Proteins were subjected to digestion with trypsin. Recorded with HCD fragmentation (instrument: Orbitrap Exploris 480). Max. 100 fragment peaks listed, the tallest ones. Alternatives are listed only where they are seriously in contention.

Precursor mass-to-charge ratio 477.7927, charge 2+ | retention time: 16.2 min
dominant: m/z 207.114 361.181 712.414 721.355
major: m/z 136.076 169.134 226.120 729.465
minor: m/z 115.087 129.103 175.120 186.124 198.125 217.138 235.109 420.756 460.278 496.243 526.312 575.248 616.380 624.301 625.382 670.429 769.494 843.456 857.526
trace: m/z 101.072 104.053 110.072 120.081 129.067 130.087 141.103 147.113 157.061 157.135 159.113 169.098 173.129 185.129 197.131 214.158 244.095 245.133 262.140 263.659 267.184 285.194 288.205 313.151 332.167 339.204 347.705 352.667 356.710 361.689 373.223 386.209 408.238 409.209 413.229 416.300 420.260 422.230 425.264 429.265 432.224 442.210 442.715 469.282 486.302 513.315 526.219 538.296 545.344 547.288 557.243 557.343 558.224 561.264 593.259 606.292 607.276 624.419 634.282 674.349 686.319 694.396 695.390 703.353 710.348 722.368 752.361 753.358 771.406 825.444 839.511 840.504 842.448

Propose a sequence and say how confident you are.
1. PQLAEKLR, 99%

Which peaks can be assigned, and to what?
imm Q = 101.072, y1 = 175.120, a2 = 198.125, b2 = 226.120, y2 = 288.205, b3 = 339.204, y3 = 416.300, y7-H2O++ = 420.260, y7-NH3++ = 420.756, y7++ = 429.265, parent-NH3++ = 469.282, y4 = 545.344, y5 = 616.380, y6 = 729.465, y7-H2O = 839.511, y7-NH3 = 840.504, y7 = 857.526

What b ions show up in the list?
b2 and b3.

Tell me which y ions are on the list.
y1, y2, y3, y4, y5, y6 and y7.

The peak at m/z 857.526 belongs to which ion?
The ion y7 accounts for m/z 857.526: the last 7 residues (QLAEKLR), charge 1+.